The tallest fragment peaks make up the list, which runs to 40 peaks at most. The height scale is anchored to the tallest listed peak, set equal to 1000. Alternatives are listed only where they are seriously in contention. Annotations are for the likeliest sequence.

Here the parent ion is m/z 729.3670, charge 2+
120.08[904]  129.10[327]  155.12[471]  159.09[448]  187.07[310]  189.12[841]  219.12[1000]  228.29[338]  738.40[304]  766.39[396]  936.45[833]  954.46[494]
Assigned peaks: 189.12 is y2 | 766.39 is b6 | 954.46 is b8 | 936.45 is b8-H2O | 738.40 is a6 | 187.07 is int(DA) | 120.08 is imm(F)
Proposed peptide: VRDFTFTSLSDAV
Estimated confidence: 90%
Mods: none
Molecular formula: C65H100N16O22
Calculated mass: 1456.7198 Da
Matched intensity: 61%
Bonds covered: 3 of 12
Organism: Caulobacter vibrioides
Observed mass: 1456.719 Da
Residues the ladder does not order: V1-F6, T7-S8, L9-D11, A12-V13

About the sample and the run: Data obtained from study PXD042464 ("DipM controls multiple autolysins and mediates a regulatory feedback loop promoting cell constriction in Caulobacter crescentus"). Sample: Caulobacter vibrioides. Sample conditions: strain: NA1000 derivative; material: cells; extract: anti-FLAG co-immunoprecipitation after formaldehyde crosslinking. Protein digestion was performed with trypsin. Which instrument and fragmentation? Q Exactive Plus and HCD.